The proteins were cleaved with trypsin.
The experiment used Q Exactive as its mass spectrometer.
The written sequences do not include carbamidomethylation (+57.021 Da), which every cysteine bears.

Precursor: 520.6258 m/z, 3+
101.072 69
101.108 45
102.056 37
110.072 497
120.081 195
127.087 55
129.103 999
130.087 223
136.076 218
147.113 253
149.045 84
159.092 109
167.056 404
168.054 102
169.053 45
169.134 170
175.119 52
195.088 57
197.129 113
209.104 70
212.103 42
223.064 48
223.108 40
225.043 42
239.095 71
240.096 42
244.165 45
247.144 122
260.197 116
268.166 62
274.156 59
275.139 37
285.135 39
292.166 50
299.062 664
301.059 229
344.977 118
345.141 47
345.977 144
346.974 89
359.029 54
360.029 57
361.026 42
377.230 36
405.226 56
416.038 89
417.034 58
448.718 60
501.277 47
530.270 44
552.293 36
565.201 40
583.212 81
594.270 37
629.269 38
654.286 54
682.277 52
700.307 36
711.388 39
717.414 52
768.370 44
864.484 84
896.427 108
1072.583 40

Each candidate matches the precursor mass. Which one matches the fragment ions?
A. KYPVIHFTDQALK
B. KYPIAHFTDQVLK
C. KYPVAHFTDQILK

C, KYPVAHFTDQILK.

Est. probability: 99%
Fragment matches: 101.072 -> Q immonium, 101.108 -> a1, 110.072 -> H immonium, 120.081 -> F immonium, 129.103 -> y1-H2O, 130.087 -> y1-NH3, 136.076 -> Y immonium, 147.113 -> y1, 260.197 -> y2, 268.166 -> internal PVA, 274.156 -> b2-H2O, 275.139 -> b2-NH3, 292.166 -> b2, 345.141 -> internal TDQ, 405.226 -> internal PVAH, 501.277 -> y8²⁺, 530.270 -> b9²⁺, 552.293 -> internal PVAHF, 717.414 -> y6, 864.484 -> y7, 1072.583 -> y9